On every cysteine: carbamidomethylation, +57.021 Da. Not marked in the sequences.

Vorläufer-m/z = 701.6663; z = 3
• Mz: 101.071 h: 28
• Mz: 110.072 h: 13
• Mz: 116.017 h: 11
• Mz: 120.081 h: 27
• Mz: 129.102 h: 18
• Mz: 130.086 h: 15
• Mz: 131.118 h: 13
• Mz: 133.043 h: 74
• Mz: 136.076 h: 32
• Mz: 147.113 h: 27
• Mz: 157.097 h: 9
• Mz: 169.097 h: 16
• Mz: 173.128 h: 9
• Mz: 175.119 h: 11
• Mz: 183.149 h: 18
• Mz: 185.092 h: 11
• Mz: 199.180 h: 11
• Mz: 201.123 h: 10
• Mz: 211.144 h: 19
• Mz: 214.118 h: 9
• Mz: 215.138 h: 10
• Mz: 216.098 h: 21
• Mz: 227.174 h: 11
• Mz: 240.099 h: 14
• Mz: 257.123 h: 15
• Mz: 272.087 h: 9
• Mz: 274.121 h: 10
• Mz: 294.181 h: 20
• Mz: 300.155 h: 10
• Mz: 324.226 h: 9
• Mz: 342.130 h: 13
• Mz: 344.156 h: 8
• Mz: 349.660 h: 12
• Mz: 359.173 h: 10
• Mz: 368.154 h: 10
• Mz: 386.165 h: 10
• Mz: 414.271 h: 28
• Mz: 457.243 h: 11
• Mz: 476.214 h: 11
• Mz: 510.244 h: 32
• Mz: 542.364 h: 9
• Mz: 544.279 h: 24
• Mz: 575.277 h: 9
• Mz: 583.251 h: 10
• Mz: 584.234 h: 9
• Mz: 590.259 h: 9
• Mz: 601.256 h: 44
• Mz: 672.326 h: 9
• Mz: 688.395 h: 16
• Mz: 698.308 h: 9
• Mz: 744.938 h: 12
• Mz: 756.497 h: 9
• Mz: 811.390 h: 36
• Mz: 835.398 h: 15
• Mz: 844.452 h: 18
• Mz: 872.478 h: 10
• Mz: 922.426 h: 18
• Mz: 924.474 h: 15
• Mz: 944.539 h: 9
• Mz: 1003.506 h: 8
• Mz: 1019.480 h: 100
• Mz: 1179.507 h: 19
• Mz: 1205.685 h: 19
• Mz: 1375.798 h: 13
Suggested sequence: SQQQEPLLCPSYQSYFK
ID confidence: 0.99
Share of listed intensity explained: 70% | Backbone bonds with an ion: 14 of 16 | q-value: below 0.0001 | Precursor neutral mass: 2101.977 Da | Residues the ladder does not order: S1-Q2, Q4-E5
Interpreted peaks: 147.113 y1, 294.181 y2, 457.243 y3, 544.279 y4, 672.326 y5, 835.398 y6, 922.426 y7, 1019.480 y8, 510.244 y8++, 1179.507 y9, 590.259 y9++, 216.098 b2, 344.156 b3, 601.256 b5, 698.308 b6, 811.390 b7, 924.474 b8, 129.102 y1-H2O, 130.086 y1-NH3, 583.251 b5-H2O, 584.234 b5-NH3, 157.097 int(PS-CO), 183.149 int(PL-CO), 185.092 int(PS), 199.180 int(LL-CO), 211.144 int(PL), 227.174 int(LL), 257.123 int(QQ), 274.121 int(LC), 324.226 int(PLL), 368.154 int(QQE-H2O), 386.165 int(QQE), 476.214 int(PSYQ), 101.071 imm. Q, 120.081 imm. F, 133.043 imm. C(cam), 136.076 imm. Y

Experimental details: The sample was sourced from Homo sapiens. Recorded for this sample: material: tumor tissue; clinical group: adamantinomatous craniopharyngioma. Enzymatic digestion was performed using trypsin. Mass spectrometer: Q Exactive Plus. Fragmentation method: HCD.